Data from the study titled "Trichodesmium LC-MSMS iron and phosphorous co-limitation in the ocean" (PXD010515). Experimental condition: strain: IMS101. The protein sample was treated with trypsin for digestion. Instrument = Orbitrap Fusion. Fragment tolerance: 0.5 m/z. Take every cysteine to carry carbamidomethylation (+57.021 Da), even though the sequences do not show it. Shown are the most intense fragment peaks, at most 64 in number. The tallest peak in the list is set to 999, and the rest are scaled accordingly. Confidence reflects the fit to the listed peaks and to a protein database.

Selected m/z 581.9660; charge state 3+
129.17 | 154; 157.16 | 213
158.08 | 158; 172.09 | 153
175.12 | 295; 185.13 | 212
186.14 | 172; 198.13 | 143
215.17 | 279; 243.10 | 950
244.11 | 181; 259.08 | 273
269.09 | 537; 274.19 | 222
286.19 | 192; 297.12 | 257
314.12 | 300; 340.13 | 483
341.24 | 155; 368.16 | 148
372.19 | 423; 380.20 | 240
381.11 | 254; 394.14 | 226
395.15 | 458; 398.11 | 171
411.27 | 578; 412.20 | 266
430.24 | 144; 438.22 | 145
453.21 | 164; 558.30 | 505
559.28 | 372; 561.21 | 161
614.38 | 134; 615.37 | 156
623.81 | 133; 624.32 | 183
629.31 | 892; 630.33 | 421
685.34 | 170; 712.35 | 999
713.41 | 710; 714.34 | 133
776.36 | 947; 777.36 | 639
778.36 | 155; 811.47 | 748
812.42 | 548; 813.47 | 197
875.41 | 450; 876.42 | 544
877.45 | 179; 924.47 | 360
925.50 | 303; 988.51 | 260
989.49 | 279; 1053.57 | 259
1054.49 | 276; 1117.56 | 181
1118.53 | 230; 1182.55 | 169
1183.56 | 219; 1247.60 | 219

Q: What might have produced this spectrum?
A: {"AGNAALEELVM[Oxidation]AFHVR": "almost certain"}

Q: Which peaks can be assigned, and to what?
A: b2 = 129.17, y1-H2O = 157.16, y1 = 175.12, a3 = 215.17, b3 = 243.10, y2 = 274.19, b4-NH3 = 297.12, b4 = 314.12, b5-NH3 = 368.16, y3 = 411.27, y7²⁺ = 438.22, y4 = 558.30, y10²⁺ = 623.81, y5 = 629.31, y5 13C = 630.33, y6 = 776.36, y7 = 875.41, y8 = 988.51, y9 = 1117.56

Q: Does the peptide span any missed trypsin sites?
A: Zero.

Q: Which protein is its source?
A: 2-isopropylmalate synthase (leuA, Q112U2), residues 242 to 257.

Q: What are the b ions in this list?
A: b2, b3 and b4.